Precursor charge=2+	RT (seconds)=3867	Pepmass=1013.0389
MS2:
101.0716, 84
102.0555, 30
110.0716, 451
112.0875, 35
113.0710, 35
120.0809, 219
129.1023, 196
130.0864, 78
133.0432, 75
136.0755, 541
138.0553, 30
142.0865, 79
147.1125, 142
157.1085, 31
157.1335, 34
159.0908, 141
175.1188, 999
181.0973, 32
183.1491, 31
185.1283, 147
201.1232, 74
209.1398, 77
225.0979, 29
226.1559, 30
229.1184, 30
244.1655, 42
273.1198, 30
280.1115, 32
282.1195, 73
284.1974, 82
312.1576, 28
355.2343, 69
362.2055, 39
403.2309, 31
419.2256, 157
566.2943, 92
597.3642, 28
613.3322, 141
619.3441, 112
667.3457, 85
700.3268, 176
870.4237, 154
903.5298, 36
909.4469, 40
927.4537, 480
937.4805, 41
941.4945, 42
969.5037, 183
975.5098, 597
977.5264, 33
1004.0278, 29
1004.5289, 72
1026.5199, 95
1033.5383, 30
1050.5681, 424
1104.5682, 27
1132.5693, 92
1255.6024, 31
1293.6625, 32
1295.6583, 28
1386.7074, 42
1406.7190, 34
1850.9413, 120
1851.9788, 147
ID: IAVALEIGADLPSNHVIDR plus a sodium ion in place of a proton (+21.982 Da), site not determined, probability 0.90
Observed mass: 2024.063 Da
Peaks accounted for: 110.0716 [immonium H] | 112.0875 [immonium R-NH3] | 157.1085 [y1-H2O+] | 157.1335 [a2+] | 175.1188 [y1+] | 185.1283 [b2+] | 201.1232 [internal DL-CO] | 229.1184 [internal DL] | 273.1198 [y2-NH3+] | 284.1974 [b3+] | 355.2343 [b4+] | 403.2309 [y3+] | 619.3441 [b6+] | 937.4805 [y8+] | 975.5098 [b10+] | 1004.0278 [prec-H2O++] | 1004.5289 [prec-NH3++] | 1033.5383 [y9-NH3+] | 1050.5681 [y9+] | 1293.6625 [y12+] | 1386.7074 [b14+] | 1406.7190 [y13+] | 1850.9413 [b18+]

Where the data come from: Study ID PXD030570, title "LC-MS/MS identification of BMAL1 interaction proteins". The sample derives from Homo sapiens. Pull-down proteins separated by gel; bands excised and in-gel digested; nanoLC (Easy nLC 1000) coupled to Q Exactive, data-dependent acquisition, MS1 resolution 70,000, m/z 300–1600. Proteins were proteolysed with trypsin. Run on Q Exactive, fragmented with HCD.